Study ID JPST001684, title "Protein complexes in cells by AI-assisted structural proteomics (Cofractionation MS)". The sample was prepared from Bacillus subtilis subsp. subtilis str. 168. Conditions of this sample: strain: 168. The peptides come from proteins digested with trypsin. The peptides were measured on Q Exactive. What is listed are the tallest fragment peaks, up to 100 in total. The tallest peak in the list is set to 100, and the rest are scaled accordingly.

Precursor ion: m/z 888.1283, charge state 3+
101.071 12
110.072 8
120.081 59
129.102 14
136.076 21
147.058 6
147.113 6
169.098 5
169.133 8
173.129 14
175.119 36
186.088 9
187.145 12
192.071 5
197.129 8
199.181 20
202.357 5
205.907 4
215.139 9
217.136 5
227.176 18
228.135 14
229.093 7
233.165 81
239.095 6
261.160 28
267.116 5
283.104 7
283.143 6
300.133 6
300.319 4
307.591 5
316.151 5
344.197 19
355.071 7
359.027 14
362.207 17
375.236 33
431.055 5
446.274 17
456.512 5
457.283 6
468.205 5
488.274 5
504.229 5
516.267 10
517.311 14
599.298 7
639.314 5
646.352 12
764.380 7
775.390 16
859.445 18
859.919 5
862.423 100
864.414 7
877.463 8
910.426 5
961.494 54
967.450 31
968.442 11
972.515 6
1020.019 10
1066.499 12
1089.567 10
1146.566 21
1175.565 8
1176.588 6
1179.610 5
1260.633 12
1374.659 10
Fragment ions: immonium Q = 101.071 | immonium F = 120.081 | y(1) = 175.119 | int AN = 186.088 | int IT-CO = 187.145 | int IT-H2O = 197.129 | int LI-CO = 199.181 | int IT = 215.139 | int LI = 227.176 | int VQ = 228.135 | int NN = 229.093 | a(2) = 233.165 | b(2) = 261.160 | int ANN = 300.133 | int SDL = 316.151 | b(3)-H2O = 344.197 | b(3) = 362.207 | y(3) = 375.236 | y(4) = 446.274 | b(4)-H2O = 457.283 | y(5) = 517.311 | y(6) = 646.352 | b(7) = 764.380 | y(7) = 775.390 | b(8)-H2O = 859.445 | y(8) = 862.423 | b(8) = 877.463 | y(9) = 961.494 | y(10) = 1089.567 | y(11) = 1146.566 | y(12) = 1260.633 | y(13) = 1374.659
Best match: FITLSSDLIVQANNGQVSEEAASIR [0.99]
Modifications: none
Formula: C114H188N32O41
Calculated mass: 2661.3610 Da
Intensity explained: 69%
From protein: Uncharacterized protein YojN (yojN, O31850)
Position in protein: 236-260
Species: Bacillus subtilis
Measured neutral mass: 2661.363 Da
Residues whose order the peaks leave open: F1-I2, L4-D7, I9-A12, S23-I24